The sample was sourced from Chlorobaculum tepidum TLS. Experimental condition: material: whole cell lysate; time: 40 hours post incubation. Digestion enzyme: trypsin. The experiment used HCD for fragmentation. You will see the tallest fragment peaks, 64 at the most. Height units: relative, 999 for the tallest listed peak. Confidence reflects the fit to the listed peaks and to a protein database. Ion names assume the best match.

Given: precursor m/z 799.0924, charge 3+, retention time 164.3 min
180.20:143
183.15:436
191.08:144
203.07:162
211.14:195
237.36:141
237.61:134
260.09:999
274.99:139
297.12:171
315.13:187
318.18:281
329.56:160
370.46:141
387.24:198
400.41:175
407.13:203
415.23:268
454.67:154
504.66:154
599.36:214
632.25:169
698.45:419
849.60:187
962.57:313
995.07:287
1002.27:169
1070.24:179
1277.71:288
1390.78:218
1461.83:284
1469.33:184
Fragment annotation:
- 698.45: y6
- 962.57: y8 +YT
- 1277.71: y11 +DSI
- 1390.78: y12 +I
- 1461.83: y13 +A
- 995.07: y18++
- 203.07: b2 +SD
- 260.09: b3 +G
- 407.13: b4 +M(+15.99)
- 183.15: internal-PI-CO
- 211.14: internal-PI
- 318.18: internal-IGF
- 415.23: internal-PIGF
Peptide: SDGM(+15.99)PIGFIAIDSIYTPIKNVK - high
PTMs: oxidation on M4 | Formula: C109H175N25O33S | Intensity explained: 58% | Bond coverage: 8 of 21 | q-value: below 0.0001 | Protein: DNA-directed RNA polymerase subunit alpha (rpoA, Q8KAJ8) | Species: Chlorobaculum tepidum | Precursor neutral mass: 2394.255 Da